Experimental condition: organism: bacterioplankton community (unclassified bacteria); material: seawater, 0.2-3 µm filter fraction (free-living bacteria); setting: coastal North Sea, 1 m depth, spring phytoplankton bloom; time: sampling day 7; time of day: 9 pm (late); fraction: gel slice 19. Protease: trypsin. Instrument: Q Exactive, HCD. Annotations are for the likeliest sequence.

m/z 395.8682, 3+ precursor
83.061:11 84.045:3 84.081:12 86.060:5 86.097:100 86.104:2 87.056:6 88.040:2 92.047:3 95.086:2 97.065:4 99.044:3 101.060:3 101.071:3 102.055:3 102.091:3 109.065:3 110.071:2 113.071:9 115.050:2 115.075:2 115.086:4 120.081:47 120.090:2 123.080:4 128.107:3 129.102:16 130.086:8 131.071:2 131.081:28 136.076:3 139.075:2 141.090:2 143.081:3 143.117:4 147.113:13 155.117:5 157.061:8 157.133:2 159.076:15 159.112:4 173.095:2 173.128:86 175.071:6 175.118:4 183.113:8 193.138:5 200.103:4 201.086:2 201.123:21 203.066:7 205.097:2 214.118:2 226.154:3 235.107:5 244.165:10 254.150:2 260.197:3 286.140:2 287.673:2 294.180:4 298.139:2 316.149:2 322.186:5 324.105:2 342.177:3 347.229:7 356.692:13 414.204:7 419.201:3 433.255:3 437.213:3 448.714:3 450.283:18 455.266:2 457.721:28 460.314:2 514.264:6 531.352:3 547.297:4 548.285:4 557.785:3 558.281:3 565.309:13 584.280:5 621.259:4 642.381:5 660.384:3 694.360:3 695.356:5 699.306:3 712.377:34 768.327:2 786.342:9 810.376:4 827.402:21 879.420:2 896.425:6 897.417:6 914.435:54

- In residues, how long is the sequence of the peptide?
  The peptide has 10 residues.

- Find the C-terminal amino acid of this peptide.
  K, lysine.

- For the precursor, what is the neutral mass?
  The neutral mass is 1184.583 Da, from (m/z − 1.00728) × 3.

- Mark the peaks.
  imm L/I at 86.097, int(SL-CO) at 173.128, y7 at 914.435, imm F at 120.081, y5 at 712.377, y7^2 at 457.721, a2 at 131.081, y6 at 827.402, int(SL) at 201.123, y3 at 450.283, y1-H2O at 129.102, b2 at 159.076, y5^2 at 356.692, y1 at 147.113, y4 at 565.309, imm K-NH3 at 84.081, a3 at 244.165, int(SL-H2O) at 183.113, y1-NH3 at 130.086, y6^2 at 414.204, int(SD) at 203.066, int(SD-CO) at 175.071, y7-H2O at 896.425, y8^2 at 514.264, y7-NH3 at 897.417, y5-NH3 at 695.356, y2 at 294.180, y4-H2O at 547.297, y4-NH3 at 548.285, y6-NH3 at 810.376, y5-H2O at 694.360, y3-NH3 at 433.255, int(FDR) at 419.201, y9^2 at 557.785, y7-H2O^2 at 448.714, int(LSD-H2O) at 298.139, b3-H2O at 254.150, imm D at 88.040, int(LSD) at 316.149

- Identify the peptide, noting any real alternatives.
  ASLSDFDRFK
Confidence: 0.99

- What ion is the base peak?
  The peak at m/z 86.097 is assigned to imm L/I, which represents the immonium ion of leucine or isoleucine.

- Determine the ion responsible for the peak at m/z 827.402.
  You are looking at y6 at m/z 827.402, which corresponds to the last 6 residues (DFDRFK), charge 1+.

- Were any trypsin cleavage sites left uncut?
  Yes, 1; the enzyme did not cut after R8.